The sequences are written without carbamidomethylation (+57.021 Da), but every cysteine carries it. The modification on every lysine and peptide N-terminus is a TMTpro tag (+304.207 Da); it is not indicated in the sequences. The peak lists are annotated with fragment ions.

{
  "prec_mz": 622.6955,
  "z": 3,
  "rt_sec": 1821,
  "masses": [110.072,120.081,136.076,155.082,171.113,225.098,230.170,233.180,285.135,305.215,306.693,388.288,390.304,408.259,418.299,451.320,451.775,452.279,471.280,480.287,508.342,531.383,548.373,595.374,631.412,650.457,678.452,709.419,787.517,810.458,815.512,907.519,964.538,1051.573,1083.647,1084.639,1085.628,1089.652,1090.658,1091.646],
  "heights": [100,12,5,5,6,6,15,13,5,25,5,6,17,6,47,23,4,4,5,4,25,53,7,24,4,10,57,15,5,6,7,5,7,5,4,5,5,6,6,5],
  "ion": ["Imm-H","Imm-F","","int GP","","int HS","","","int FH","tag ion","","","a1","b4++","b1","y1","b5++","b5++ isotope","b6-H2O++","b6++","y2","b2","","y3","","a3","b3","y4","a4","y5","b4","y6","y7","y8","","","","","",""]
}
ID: IIFHSGPTNSGK, probability 99%
PTMs: only the fixed ones
Elemental formula: C72[13C]14H138N18[15N]4O23
Precursor mass error: -0.5 ppm
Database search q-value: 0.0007
From protein: ATP-dependent RNA helicase SUPV3L1, mitochondrial (SUPV3L1, Q8IYB8)
Species: Homo sapiens
Measured neutral mass: 1865.065 Da
Residues whose order the peaks leave open: none

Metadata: Source species: Homo sapiens. Recorded for this sample: material: cells; health: childhood B cell precursor acute lymphoblastic leukemia; extract: soluble protein after heat treatment; fraction: 56. The protease used was trypsin. Instrument = Q Exactive HF; fragmentation = HCD.